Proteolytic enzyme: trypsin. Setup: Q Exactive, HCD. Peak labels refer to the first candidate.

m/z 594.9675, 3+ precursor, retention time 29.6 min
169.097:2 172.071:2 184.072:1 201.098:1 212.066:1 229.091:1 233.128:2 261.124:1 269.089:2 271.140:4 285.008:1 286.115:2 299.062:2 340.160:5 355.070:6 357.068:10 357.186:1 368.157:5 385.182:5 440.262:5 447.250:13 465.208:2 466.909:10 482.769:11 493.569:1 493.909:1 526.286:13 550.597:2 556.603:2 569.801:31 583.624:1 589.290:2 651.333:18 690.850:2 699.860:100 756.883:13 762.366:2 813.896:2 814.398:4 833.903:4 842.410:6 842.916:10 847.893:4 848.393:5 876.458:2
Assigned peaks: 440.262 -> y4+, 447.250 -> y8++, 482.769 -> y9++, 526.286 -> y10++, 569.801 -> y11++, 651.333 -> y12++, 699.860 -> y13++, 756.883 -> y14++, 813.896 -> y15++, 842.410 -> y16++, 271.140 -> b3+, 385.182 -> b4+, 690.850 -> y13-H2O++, 833.903 -> y16-NH3++, 368.157 -> b4-NH3+, 465.208 -> b5-NH3+, 357.186 -> a4+, 589.290 -> prec-NH3+++, 169.097 -> AP internal, 172.071 -> GN internal, 201.098 -> NN-CO internal, 229.091 -> NN internal, 233.128 -> PY-CO internal, 261.124 -> PY internal, 286.115 -> GNN internal, 842.916 -> y16++ isotope
Suggested sequence: VGNNPYSSAPAERPAPR (confidence 99%)
Modifications: none
Intensity explained: 80%
Backbone bonds with an ion: 10 of 16
Precursor neutral mass: 1781.881 Da
Residues whose order the peaks leave open: P10-R13, P14-R17